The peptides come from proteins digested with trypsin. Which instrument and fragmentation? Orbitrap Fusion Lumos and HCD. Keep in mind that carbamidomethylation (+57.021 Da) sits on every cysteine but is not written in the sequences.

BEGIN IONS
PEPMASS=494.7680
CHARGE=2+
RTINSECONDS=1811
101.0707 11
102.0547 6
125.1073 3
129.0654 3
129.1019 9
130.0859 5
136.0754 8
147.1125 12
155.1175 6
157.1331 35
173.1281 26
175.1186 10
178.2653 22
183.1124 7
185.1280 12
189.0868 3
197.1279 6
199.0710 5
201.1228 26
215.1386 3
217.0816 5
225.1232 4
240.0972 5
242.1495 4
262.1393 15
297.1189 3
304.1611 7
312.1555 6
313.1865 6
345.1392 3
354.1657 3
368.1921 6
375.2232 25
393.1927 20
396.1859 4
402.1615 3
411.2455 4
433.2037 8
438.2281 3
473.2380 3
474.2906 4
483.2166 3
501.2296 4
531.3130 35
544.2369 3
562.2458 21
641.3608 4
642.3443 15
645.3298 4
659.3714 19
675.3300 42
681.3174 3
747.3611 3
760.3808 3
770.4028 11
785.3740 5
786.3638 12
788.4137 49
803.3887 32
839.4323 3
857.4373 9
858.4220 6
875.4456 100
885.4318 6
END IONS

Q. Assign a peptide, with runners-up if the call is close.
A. LSEQGVLDK [secure]

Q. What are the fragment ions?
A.
mz,ion
101.0707,Imm-Q
102.0547,Imm-E
129.1019,y(1)-H2O
130.0859,y(1)-NH3
147.1125,y(1)
173.1281,a(2)
183.1124,b(2)-H2O
189.0868,SE-CO internal
199.0710,SE-H2O internal
201.1228,b(2)
217.0816,SE internal
262.1393,y(2)
312.1555,b(3)-H2O
345.1392,SEQ internal
375.2232,y(3)
402.1615,SEQG internal
438.2281,y(8)(2+)
474.2906,y(4)
531.3130,y(5)
641.3608,y(6)-H2O
642.3443,y(6)-NH3
659.3714,y(6)
770.4028,y(7)-H2O
788.4137,y(7)
857.4373,y(8)-H2O
858.4220,y(8)-NH3
875.4456,y(8)

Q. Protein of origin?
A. Glutamate receptor (GRIA1, A0A2I3MCD5, Papio anubis), residues 767 to 775 (not unique: other genes encoding it, 1).